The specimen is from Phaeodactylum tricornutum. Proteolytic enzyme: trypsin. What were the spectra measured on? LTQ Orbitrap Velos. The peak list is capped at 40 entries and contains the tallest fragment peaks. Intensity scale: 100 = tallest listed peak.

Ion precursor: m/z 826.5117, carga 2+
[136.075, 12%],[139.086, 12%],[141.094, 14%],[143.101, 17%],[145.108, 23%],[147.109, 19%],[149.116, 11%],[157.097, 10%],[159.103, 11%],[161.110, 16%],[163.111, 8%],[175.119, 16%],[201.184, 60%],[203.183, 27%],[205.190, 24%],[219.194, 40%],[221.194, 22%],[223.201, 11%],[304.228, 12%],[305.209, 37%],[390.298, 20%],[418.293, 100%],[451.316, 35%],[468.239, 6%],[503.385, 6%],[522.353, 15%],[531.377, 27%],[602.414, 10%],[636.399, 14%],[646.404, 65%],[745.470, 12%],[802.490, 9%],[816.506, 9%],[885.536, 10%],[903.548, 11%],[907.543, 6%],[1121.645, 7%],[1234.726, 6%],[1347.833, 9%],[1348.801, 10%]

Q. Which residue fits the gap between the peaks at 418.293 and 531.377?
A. A difference of 113.084 is observed; it matches leucine or isoleucine (L/I), residue mass 113.084.

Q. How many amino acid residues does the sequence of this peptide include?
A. 10 residues long.

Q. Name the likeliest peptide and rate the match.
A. (itraq8)-LIDVGTINAK(itraq8) (99%)

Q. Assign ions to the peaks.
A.
418.29: b1
646.40: b3
305.21: whole tag
451.32: y1
531.38: b2
390.30: a1
522.35: y2
636.40: y3
745.47: b4
903.55: b6
885.54: b6-H2O
157.10: internal-VG
802.49: b5
1121.65: y8
907.54: y6
1234.73: y9
503.39: a2

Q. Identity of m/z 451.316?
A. The signal at m/z 451.316 is annotated y1: the last residue (K), charge 1+.